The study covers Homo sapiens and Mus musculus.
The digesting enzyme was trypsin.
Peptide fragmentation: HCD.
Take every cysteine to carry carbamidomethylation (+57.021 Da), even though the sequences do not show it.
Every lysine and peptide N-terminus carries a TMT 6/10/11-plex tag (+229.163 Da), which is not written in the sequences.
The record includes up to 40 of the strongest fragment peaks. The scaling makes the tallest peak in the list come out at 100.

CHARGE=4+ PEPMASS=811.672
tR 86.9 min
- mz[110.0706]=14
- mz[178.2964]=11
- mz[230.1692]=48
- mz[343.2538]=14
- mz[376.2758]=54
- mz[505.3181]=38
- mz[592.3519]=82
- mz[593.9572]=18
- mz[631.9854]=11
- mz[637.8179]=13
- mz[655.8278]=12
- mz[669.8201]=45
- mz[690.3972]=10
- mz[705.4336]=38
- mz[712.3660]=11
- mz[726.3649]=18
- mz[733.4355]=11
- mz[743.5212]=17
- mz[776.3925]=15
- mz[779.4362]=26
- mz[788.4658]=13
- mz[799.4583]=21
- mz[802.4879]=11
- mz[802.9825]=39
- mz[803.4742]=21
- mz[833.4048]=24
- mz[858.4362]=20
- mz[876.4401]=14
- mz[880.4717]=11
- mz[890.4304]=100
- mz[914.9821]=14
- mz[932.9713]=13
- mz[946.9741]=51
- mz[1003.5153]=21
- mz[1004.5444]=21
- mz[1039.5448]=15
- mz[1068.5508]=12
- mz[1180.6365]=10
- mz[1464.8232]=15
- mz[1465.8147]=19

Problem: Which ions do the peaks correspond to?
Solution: 376.2758 -> y(1), 505.3181 -> y(2), 592.3519 -> y(3), 705.4336 -> y(4), 1068.5508 -> y(7), 1464.8232 -> y(11), 343.2538 -> b(1), 669.8201 -> b(10) 2+, 726.3649 -> b(11) 2+, 833.4048 -> b(13) 2+, 890.4304 -> b(14) 2+, 593.9572 -> b(14) 3+, 946.9741 -> b(15) 2+, 1003.5153 -> b(16) 2+, 1004.5444 -> y(7)-CH4SO, 110.0706 -> immonium H, 230.1692 -> intact tag, 1465.8147 -> y(11) isotope

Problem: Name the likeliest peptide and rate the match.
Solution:
1. IGHTGM(ox)ETEHIVDNILAVSEM(ox)LSEK (confidence 99%)